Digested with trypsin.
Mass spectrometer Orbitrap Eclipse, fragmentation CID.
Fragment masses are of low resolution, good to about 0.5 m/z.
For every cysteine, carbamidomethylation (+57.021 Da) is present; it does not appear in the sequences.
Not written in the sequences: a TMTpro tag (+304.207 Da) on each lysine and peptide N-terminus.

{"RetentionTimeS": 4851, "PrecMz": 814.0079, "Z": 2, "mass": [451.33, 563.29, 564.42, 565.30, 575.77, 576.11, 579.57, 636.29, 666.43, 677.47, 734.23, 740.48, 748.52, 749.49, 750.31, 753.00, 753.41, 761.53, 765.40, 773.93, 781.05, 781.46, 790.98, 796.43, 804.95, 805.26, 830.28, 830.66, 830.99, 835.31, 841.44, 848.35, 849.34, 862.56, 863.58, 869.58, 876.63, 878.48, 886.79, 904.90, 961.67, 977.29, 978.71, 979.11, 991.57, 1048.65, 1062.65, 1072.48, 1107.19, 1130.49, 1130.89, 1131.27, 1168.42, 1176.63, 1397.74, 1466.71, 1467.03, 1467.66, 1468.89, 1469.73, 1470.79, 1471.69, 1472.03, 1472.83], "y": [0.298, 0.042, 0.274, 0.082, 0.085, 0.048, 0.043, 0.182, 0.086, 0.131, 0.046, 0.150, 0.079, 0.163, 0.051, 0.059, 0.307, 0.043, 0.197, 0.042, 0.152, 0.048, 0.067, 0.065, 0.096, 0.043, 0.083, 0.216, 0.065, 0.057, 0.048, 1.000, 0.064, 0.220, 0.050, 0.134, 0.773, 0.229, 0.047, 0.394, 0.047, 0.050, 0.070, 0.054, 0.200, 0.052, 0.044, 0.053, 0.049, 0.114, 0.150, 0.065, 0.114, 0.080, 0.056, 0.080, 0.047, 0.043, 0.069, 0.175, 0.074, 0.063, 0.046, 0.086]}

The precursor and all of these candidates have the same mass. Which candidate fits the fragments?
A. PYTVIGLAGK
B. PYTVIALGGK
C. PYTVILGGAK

Choose C, PYTVILGGAK. For the b and y ions, the match counts are 12 for A, 10 for B and 14 for C.

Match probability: 99%
Fragment ions:
- y1, 451.33
- y4, 636.29
- y5, 749.49
- y6, 862.56
- y7, 961.67
- y8, 1062.65
- b2, 565.30
- b3, 666.43
- b4, 765.40
- b5, 878.48
- b6, 991.57
- b7, 1048.65
- b9, 1176.63
- precursor-H2O++, 804.95
- y5 13C, 750.31
- y6 13C, 863.58